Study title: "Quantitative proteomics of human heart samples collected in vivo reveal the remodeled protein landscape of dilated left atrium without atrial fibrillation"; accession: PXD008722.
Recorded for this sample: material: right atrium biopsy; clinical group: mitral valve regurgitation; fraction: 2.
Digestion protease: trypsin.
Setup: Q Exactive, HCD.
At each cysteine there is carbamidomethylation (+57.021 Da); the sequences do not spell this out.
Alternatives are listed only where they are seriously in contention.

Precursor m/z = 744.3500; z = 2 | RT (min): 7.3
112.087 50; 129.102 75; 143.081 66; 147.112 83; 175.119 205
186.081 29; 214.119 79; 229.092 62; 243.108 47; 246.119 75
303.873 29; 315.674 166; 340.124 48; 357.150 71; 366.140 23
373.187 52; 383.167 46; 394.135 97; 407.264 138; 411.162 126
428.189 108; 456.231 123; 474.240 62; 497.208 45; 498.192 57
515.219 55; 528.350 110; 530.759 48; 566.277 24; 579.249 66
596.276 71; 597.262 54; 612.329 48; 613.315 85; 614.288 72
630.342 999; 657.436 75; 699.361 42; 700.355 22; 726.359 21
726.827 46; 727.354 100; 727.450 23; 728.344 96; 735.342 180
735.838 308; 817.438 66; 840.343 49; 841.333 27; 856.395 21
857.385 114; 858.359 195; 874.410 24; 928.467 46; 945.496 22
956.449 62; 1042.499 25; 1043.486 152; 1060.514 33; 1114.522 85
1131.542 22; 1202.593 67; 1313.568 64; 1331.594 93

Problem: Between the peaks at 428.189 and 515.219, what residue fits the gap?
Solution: Difference 87.030, in line with serine (S) (residue mass 87.032).

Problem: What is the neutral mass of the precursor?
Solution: 1486.685 Da, which is the difference m/z − 1.00728 multiplied by 2.

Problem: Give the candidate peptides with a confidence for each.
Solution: {"GGNQASVEN(deam)GNAGRR": "confident, 99%"}

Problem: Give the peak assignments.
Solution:
630.34	y6
735.84	precursor-NH3(2+)
175.12	y1
858.36	b9
735.34	precursor-H2O(2+)
1043.49	y10-NH3
411.16	b5-NH3
857.39	y8-NH3
428.19	b5
728.34	y7-NH3
613.32	y6-NH3
1114.52	y11-NH3
614.29	b7
596.28	b7-H2O
357.15	b4
1313.57	b14
229.09	b3
956.45	y9-NH3
498.19	b6-NH3
515.22	b6
597.26	b7-NH3
373.19	y7(2+)
112.09	imm(R-NH3)
840.34	b9-H2O
340.12	b4-NH3
530.76	y10(2+)
243.11	internal NQ
497.21	b6-H2O
1060.51	y10
841.33	b9-NH3
1042.50	y10-H2O
566.28	y11(2+)
874.41	y8
1131.54	y11
856.40	y8-H2O

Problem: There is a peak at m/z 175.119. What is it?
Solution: m/z 175.119 is due to y1, that is, the last residue (R), charge 1+.